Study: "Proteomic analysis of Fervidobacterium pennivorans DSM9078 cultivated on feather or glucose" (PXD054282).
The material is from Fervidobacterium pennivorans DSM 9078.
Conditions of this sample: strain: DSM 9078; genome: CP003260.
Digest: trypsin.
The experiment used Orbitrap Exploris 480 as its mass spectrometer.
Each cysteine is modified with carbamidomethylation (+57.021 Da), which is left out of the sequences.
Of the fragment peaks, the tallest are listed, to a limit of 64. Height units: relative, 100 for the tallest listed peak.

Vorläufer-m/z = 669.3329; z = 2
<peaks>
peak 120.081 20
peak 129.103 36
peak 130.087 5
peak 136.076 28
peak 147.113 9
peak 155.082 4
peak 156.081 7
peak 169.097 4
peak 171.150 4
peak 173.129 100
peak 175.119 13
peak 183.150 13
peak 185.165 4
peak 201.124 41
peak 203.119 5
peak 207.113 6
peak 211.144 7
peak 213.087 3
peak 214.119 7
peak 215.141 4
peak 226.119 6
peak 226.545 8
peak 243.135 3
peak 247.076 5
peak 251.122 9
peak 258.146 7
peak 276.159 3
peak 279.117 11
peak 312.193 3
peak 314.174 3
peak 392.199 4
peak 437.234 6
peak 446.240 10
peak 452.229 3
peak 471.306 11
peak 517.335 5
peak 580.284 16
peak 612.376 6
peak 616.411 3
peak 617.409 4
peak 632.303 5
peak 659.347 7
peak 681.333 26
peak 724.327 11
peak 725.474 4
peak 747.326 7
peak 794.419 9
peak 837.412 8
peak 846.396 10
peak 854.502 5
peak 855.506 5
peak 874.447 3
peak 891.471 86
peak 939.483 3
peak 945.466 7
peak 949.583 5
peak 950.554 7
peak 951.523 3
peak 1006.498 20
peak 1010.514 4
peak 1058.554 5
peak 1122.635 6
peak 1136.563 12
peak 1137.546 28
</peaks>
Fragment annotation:
175.12  y1 +R
452.23  y3 +YN
580.28  y5 +GA
681.33  y6 +T
794.42  y7 +L
891.47  y8 +P
446.24  y8++
1006.50  y9 +D
1137.55  y10 +M
201.12  b2 +SI
874.45  y8-NH3
437.23  y8-H2O++
173.13  a2
183.15  internal PL-CO
211.14  internal PL
213.09  internal DP
215.14  internal LT
247.08  internal MD
312.19  internal PLT
136.08  imm Y
Hits:
1. SIMDPLTGAYNR (probable, 90%)
PTMs: none
Mass error: +5.0 ppm
Intensity explained: 58%
Cleavages seen: 8 of 11
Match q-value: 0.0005
Protein: Diguanylate cyclase (GGDEF) domain-containing protein (Ferpe_0420, H9UAL7)
Protein positions: 380-391
Taxon: Fervidobacterium pennivorans
Observed mass: 1336.651 Da
Probably co-isolated: TVGELIGSEFER [z=2] - b3 258.15, y6 724.33, y7 837.41, y10 1136.56